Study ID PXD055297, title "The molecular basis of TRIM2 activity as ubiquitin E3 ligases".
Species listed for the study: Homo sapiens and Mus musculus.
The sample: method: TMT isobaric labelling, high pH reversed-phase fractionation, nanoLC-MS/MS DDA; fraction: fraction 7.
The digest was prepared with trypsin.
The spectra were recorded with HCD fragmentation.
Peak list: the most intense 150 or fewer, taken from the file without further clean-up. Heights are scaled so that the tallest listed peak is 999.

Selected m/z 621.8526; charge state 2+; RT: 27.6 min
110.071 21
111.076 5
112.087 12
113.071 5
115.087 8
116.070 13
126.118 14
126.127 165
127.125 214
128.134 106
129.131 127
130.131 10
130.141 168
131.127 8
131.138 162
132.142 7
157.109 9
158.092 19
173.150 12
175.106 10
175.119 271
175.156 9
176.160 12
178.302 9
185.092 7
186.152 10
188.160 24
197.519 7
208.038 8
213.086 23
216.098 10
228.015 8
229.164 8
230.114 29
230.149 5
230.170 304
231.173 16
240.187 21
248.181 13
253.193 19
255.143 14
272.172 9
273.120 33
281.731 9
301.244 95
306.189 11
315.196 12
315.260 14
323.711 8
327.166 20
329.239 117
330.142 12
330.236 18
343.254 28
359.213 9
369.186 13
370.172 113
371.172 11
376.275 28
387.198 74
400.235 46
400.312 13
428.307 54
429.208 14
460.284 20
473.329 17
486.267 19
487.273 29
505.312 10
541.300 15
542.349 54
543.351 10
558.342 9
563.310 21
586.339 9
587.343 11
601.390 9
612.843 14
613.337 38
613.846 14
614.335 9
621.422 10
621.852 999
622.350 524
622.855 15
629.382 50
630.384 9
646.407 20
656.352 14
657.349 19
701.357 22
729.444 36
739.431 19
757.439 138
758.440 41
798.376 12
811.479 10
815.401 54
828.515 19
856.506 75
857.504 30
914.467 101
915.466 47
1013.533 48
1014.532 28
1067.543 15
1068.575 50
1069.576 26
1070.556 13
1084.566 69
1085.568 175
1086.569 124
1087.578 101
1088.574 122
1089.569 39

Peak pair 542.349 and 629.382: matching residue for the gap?
They sit 87.033 apart, and that matches serine (S) (residue mass 87.032).

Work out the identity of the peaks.
175.119 [y1] | 387.198 [y3] | 486.267 [y4] | 701.357 [y6] | 815.401 [y7] | 914.467 [y8] | 329.239 [b1] | 428.307 [b2] | 542.349 [b3] | 629.382 [b4] | 757.439 [b5] | 856.506 [b6] | 157.109 [y1-H2O] | 158.092 [y1-NH3] | 273.120 [y2-NH3] | 369.186 [y3-H2O] | 370.172 [y3-NH3] | 798.376 [y7-NH3] | 739.431 [b5-H2O] | 301.244 [a1] | 400.312 [a2] | 601.390 [a4] | 729.444 [a5] | 828.515 [a6] | 612.843 [precursor-H2O²⁺] | 613.337 [precursor-NH3²⁺] | 621.852 [precursor²⁺] | 185.092 [internal PD-CO] | 213.086 [internal PD] | 216.098 [internal SQ] | 330.142 [internal NSQ] | 429.208 [internal VNSQ] | 112.087 [R-NH3 immonium] | 230.170 [tag ion] | 126.118 [reporter] | 126.127 [reporter] | 127.125 [reporter] | 128.134 [reporter] | 129.131 [reporter] | 130.131 [reporter] | 130.141 [reporter] | 131.138 [reporter] | 132.142 [reporter+i] | 231.173 [tag ion+i] | 371.172 [y3-NH3+i] | 543.351 [b3+i] | 622.350 [precursor²⁺+i] | 622.855 [precursor²⁺+2i] | 630.384 [b4+i] | 758.440 [b5+i] | 857.504 [b6+i] | 915.466 [y8+i]

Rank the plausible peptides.
[+229.1629]-VVNSQVPDR
Certainty: confident

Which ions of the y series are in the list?
y1, y3, y4, y6, y7 and y8.

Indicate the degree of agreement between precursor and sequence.
Calculation gives m/z 621.8538, hence an error of -2.0 ppm.

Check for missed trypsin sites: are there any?
No.